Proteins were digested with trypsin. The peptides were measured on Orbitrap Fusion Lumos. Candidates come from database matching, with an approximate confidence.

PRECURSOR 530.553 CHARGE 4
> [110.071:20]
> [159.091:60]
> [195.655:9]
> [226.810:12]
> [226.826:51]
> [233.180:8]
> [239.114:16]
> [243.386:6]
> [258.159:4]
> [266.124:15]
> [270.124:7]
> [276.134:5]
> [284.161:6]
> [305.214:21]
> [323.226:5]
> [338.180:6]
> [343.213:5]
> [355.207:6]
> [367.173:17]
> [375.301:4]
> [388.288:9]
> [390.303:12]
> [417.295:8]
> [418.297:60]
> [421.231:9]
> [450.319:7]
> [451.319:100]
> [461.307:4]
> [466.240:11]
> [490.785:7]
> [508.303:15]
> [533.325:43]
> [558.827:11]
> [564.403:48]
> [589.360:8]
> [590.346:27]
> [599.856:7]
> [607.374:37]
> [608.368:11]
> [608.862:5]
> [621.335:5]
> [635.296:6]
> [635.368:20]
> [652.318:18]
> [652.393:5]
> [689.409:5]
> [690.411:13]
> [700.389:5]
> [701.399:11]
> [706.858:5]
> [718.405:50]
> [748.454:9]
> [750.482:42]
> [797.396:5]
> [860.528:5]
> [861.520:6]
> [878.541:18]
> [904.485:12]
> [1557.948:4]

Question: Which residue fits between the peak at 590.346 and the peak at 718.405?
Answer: The distance between the peaks is 128.059, which fits the residue mass of glutamine (Q), 128.059.

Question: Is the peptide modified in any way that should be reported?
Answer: Yes, modified as follows: a TMTpro tag on the N-terminus and a TMTpro tag on K12.

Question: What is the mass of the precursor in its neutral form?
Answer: Neutral mass = 4 × (m/z − 1.00728) = 2118.183 Da.

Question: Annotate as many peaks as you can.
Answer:
451.319  y1
418.297  b1
159.091  imm. W
718.405  b4
564.403  y2
533.325  b2
750.482  y3
590.346  b3
305.214  cleaved tag
110.071  imm. H
878.541  y4
367.173  internal THQ
239.114  internal TH
508.303  y5++
266.124  internal HQ
690.411  a4
390.303  a1
904.485  b5
466.240  internal VTHQ
558.827  y6++
701.399  y8++
338.180  internal VTH
861.520  y4-NH3
700.389  b4-H2O
860.528  y4-H2O
621.335  b8++

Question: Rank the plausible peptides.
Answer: [TMTpro]-IDGQWVTHQWLK[TMTpro] (near certain)

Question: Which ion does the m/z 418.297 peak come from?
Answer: m/z 418.297 is assigned as b1, that is, the first residue (I), charge 1+.

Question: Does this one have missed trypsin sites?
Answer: None were missed.

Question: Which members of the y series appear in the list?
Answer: y1, y2, y3, y4, y5, y6 and y8.

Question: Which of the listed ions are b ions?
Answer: b1, b2, b3, b4, b5 and b8.